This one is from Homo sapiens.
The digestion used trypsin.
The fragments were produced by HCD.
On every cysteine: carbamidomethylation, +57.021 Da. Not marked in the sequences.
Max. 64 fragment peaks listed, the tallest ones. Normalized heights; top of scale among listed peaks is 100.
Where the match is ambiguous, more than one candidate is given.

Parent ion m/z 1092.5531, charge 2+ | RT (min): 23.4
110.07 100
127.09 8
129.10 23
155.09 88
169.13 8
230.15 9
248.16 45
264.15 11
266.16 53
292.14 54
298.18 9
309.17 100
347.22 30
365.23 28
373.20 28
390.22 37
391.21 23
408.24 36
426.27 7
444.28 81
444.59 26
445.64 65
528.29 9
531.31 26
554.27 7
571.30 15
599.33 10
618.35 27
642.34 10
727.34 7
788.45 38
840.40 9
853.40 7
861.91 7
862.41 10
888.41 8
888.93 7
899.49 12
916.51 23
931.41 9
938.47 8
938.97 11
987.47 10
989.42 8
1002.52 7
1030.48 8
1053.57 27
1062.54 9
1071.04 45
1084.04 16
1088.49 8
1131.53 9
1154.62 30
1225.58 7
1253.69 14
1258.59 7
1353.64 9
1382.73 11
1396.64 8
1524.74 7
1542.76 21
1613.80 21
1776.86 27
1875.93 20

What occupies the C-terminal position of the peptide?
Lysine, i.e. K.

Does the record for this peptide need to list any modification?
Yes. Modification list: carbamylation on the N-terminus.

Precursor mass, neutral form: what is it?
2183.092 Da, the result of (m/z minus 1.00728) times 2.

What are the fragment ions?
{"y_2": 248.16, "y_4": 444.28, "y_5": 531.31, "y_6": 618.35, "y_8": 788.45, "y_9": 916.51, "y_10": 1053.57, "y_11": 1154.62, "y_12": 1253.69, "y_13": 1382.73, "y_14": 1542.76, "y_15": 1613.80, "y_16": 1776.86, "y_16++": 888.93, "y_17": 1875.93, "y_17++": 938.47, "y_18++": 1002.52, "b_2": 309.17, "b_3": 408.24, "b_4": 571.30, "b_5": 642.34, "b_7": 931.41, "b_8": 1030.48, "b_9": 1131.53, "b_11": 1396.64, "b_12++": 727.34, "y_1-H2O": 129.10, "y_2-H2O": 230.15, "y_4-H2O": 426.27, "y_9-NH3": 899.49, "y_14-H2O": 1524.74, "b_2-NH3": 292.14, "b_3-H2O": 390.22, "b_3-NH3": 391.21, "b_4-NH3": 554.27, "b_15-H2O++": 861.91, "precursor-NH3++": 1084.04, "internal PVT": 298.18, "immonium H": 110.07, "b_15-H2O++ isotope": 862.41, "y_17++ isotope": 938.97}

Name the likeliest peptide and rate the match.
(carb)-HKVYACEVTHQGLSSPVTK
Reliability: almost certain, 99%
Other contenders: none found

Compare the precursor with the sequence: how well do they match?
The deviation from the calculated m/z of 1092.5469 is +5.6 ppm.

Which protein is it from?
Immunoglobulin kappa constant (IGKC, P01834), residues 82 to 100 (shared; other genes: 1).

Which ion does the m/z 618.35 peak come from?
The peak at m/z 618.35 belongs to y_6, i.e. the last 6 residues (SSPVTK), charge 1+.